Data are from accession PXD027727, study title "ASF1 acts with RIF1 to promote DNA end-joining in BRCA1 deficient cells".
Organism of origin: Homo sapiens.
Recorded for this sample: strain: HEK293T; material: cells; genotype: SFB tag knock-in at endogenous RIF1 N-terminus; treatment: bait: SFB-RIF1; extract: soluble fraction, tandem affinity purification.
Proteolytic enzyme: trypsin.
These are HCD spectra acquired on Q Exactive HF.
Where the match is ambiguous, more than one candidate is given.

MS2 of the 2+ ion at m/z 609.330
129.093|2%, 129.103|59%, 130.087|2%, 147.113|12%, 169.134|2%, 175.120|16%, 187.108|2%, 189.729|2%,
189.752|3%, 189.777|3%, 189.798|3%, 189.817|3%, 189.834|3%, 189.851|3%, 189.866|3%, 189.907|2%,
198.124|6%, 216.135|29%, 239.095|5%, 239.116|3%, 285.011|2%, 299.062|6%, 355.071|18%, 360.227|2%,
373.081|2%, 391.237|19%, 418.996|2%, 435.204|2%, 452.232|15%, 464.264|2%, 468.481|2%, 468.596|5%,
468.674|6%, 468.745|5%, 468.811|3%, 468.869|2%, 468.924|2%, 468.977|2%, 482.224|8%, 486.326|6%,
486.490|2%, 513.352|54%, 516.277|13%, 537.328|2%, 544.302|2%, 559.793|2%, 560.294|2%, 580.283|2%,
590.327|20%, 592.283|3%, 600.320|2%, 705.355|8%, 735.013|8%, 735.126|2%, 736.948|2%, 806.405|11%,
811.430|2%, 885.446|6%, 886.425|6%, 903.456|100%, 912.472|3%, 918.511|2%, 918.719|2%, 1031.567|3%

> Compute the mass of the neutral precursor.
Neutral mass: 1216.645 Da; formula: (m/z − 1.00728) × 2.

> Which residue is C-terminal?
Arginine (R).

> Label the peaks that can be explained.
mz,ion
175.120,y1+ +R
590.327,y5+
705.355,y6+ +D
806.405,y7+ +T
903.456,y8+ +P
452.232,y8++
516.277,y9++ +K
559.793,y10++ +S
187.108,b2+ +VS
885.446,y8-H2O+
886.425,y8-NH3+
600.320,p-H2O++
560.294,y10++ 13C

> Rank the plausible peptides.
VSKPTDSKAER 0.99

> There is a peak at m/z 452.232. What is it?
mz=452.232; ion=y8++; description=the last 8 residues (PTDSKAER), charge 2+